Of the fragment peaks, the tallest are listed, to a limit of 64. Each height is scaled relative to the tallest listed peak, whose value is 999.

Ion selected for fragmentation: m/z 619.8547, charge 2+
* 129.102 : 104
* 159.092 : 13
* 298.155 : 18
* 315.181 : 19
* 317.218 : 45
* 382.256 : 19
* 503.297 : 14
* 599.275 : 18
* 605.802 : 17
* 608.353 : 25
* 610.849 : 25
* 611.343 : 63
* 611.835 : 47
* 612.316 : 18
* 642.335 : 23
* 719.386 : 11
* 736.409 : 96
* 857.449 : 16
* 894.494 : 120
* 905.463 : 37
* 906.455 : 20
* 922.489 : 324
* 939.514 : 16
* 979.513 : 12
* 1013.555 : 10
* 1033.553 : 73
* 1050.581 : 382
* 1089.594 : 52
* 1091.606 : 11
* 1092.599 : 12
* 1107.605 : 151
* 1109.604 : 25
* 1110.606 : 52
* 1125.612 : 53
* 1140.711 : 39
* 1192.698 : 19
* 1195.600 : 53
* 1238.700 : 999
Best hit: KPRPEQWKGL, firm
Precursor error: +1.4 ppm; Intensity explained: 84%; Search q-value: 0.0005; Neutral mass: 1237.695 Da; Order taken from the database: P4-E5
Annotation: 159.092 [imm W] | 315.181 [internal WK] | 317.218 [y3] | 382.256 [b3] | 503.297 [y4] | 608.353 [b5] | 610.849 [precursor-H2O++] | 611.343 [precursor-NH3++] | 719.386 [b6-NH3] | 736.409 [b6] | 857.449 [y7] | 894.494 [a7] | 905.463 [b7-NH3] | 922.489 [b7] | 1013.555 [y8] | 1033.553 [b8-NH3] | 1050.581 [b8] | 1089.594 [b9-H2O] | 1092.599 [y9-H2O] | 1107.605 [b9] | 1110.606 [y9] | 1238.700 [precursor]

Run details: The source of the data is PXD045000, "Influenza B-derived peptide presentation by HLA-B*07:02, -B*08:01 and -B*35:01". Sample organism: Homo sapiens. The sample: strain: C1R.B*07:02; material: B-lymphoblastoid cells; genotype: transfected with HLA-B*07:02; treatment: uninfected; extract: HLA class I peptides immunopurified with W6/32 antibody; fraction: pool 5. No protease was added before measurement. Source instrument: Q Exactive.